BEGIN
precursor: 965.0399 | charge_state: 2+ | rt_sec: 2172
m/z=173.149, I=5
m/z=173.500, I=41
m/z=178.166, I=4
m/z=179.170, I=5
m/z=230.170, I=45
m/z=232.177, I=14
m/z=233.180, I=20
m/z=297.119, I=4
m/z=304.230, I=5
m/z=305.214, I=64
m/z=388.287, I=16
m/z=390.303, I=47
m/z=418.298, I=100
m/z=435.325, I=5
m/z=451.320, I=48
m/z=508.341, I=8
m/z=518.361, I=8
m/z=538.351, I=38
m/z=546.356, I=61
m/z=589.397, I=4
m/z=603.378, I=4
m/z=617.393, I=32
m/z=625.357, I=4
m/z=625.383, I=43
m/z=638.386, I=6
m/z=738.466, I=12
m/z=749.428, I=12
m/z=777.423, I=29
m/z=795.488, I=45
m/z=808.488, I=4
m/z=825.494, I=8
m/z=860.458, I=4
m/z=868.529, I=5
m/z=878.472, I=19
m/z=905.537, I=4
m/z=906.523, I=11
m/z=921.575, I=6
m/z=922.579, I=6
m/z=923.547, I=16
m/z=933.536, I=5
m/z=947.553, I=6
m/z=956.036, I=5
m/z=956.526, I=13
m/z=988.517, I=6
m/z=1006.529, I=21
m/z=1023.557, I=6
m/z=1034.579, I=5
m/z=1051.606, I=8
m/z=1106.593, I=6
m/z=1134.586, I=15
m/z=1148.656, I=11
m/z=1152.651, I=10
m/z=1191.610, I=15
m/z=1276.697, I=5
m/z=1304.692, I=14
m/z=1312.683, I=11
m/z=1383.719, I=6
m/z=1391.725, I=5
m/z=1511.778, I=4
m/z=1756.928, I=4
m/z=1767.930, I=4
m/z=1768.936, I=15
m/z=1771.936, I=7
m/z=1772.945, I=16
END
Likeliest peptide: (+304.21)-IQAC(+57.02)TQQGLSSK(+304.21) - confident, 99%
PTMs: a TMTpro tag on the N-terminus, carbamidomethylation on C4 and a TMTpro tag on K12
Molecular formula: C69[13C]14H143N19[15N]4O26S
Error: +0.3 ppm
Bond coverage: 11 of 11
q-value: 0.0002
Residues whose order the peaks leave open: none
Assigned peaks: 451.320 = y1, 538.351 = y2, 625.383 = y3, 738.466 = y4, 795.488 = y5, 923.547 = y6, 1051.606 = y7, 1152.651 = y8, 1312.683 = y9, 1383.719 = y10, 1511.778 = y11, 418.298 = b1, 546.356 = b2, 617.393 = b3, 777.423 = b4, 878.472 = b5, 1006.529 = b6, 1134.586 = b7, 1191.610 = b8, 1304.692 = b9, 1391.725 = b10, 905.537 = y6-H2O, 906.523 = y6-NH3, 1034.579 = y7-NH3, 860.458 = b5-H2O, 988.517 = b6-H2O, 390.303 = a1, 518.361 = a2, 589.397 = a3, 749.428 = a4, 1106.593 = a7, 1276.697 = a9, 956.036 = precursor-H2O(2+), 956.526 = precursor-NH3(2+), 305.214 = tag ion

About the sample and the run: The biological source of the sample is Rattus norvegicus. Recorded for this sample: material: whole brain. Enzyme used for proteolysis: trypsin. Fragmentation was carried out by HCD, with Orbitrap Fusion as the instrument.